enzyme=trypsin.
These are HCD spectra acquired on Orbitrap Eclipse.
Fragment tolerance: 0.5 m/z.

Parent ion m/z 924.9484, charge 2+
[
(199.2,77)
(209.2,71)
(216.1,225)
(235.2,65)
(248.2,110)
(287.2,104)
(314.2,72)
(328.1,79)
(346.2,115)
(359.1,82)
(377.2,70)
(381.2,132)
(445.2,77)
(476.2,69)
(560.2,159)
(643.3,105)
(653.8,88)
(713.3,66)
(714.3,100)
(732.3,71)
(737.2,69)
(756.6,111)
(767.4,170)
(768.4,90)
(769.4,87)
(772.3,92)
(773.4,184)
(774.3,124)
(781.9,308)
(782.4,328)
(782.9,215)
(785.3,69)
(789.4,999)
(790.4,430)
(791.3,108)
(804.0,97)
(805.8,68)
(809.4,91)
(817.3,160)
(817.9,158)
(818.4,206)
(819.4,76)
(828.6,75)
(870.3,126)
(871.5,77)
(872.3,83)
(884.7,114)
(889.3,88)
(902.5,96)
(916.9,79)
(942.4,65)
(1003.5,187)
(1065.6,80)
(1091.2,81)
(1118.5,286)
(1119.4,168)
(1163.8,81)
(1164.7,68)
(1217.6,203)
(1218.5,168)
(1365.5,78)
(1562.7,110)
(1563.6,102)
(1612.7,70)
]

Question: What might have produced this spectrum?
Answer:
#1 SQAPTM[+15.9949]VDTIPSEVETK (almost certain, 99%)

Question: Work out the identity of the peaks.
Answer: 199.2 is b2-NH3, 216.1 is b2, 248.2 is y2, 287.2 is b3, 359.1 is y3-H2O, 377.2 is y3, 476.2 is y4, 713.3 is b7-H2O, 714.3 is b7-NH3, 772.3 is y7-NH3, 781.9 is y14(2+), 789.4 is y7, 790.4 is y7 iso1, 817.3 is y15(2+), 818.4 is a8, 902.5 is y8, 1003.5 is y9, 1118.5 is y10, 1119.4 is y10 iso1, 1217.6 is y11, 1218.5 is y11 iso1, 1562.7 is y14, 1563.6 is y14 iso1

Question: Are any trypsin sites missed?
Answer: No missed sites.

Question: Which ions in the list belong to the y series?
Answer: y2, y3, y4, y7, y8, y9, y10, y11, y14 and y15.